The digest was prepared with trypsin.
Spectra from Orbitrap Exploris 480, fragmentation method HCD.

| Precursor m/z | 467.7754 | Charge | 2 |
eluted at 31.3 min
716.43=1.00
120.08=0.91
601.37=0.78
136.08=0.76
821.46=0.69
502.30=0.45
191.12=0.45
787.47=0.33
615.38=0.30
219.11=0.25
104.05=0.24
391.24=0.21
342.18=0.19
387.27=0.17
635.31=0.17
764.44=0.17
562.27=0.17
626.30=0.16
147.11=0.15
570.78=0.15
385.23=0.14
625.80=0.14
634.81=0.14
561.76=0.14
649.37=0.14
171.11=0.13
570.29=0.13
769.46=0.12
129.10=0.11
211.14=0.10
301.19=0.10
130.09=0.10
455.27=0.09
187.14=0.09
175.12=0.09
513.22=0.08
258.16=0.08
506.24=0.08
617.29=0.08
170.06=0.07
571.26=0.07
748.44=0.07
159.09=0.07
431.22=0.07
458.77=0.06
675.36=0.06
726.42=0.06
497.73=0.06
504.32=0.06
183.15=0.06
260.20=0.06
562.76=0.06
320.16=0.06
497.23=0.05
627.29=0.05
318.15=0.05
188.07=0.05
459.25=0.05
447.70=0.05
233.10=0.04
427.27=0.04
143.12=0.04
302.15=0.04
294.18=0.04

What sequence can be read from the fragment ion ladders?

The precursor appears at m/z 467.7754 with charge 2+; its neutral mass is 933.536 Da.

Reading from the C-terminal end, the y series starts at water plus a proton (19.018):
y1 147.11: +128.09 = K
y2 260.20: +113.09 = L/I
y3 391.24: +131.04 = M
y4 504.32: +113.08 = L/I
y5 601.37: +97.05 = P
y6 764.44: +163.07 = Y
y7 821.46: +57.02 = G
Remainder from the last y ion to MH+: 113.08 = L/I

With a proton (1.007) as the starting point, the b ladder from the N-terminus reads:
b2 171.11: +170.10 = possibly A + V, or G + L/I (order not shown)
b ion 675.36: +504.25 = a gap, not read here
End of the b ladder to MH+ - H2O: 241.17 = possibly K + L/I (order not shown)

Matched peptide: IGYPIMLK. Calculated mass: 933.536 Da. The mass differences alone cannot distinguish L from I.

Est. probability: 0.99
Annotation: 104.05 Imm-M, 129.10 y1-18, 130.09 y1-17, 136.08 Imm-Y, 143.12 a2, 147.11 y1, 171.11 b2, 260.20 y2, 301.19 y5^2, 318.15 GYP internal, 342.18 PIM internal, 391.24 y3, 455.27 PIML internal, 458.77 prec-18^2, 504.32 y4, 601.37 y5, 675.36 b6, 764.44 y6, 821.46 y7